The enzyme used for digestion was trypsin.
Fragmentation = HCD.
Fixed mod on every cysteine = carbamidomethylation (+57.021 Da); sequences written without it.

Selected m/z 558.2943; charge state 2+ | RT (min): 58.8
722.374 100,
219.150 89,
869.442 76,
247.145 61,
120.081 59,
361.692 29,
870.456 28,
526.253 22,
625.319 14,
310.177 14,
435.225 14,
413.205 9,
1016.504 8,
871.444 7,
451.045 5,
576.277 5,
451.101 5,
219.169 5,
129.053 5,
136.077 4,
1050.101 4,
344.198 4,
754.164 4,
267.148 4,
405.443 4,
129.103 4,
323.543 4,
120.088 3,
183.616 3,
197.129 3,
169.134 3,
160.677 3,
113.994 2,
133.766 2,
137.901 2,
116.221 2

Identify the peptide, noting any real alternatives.
- VFFPVSEYK (confident)

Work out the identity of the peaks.
120.081 → imm(F)
129.103 → y1-H2O
136.077 → imm(Y)
169.134 → int PV-CO
197.129 → int PV
219.150 → a2
247.145 → b2
310.177 → y2
344.198 → int FPV
361.692 → y6++
413.205 → int PVSE
435.225 → y7++
526.253 → y4
625.319 → y5
722.374 → y6
869.442 → y7
1016.504 → y8

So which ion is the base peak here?
The peak at m/z 722.374 is assigned to y6, which represents the last 6 residues (PVSEYK), charge 1+.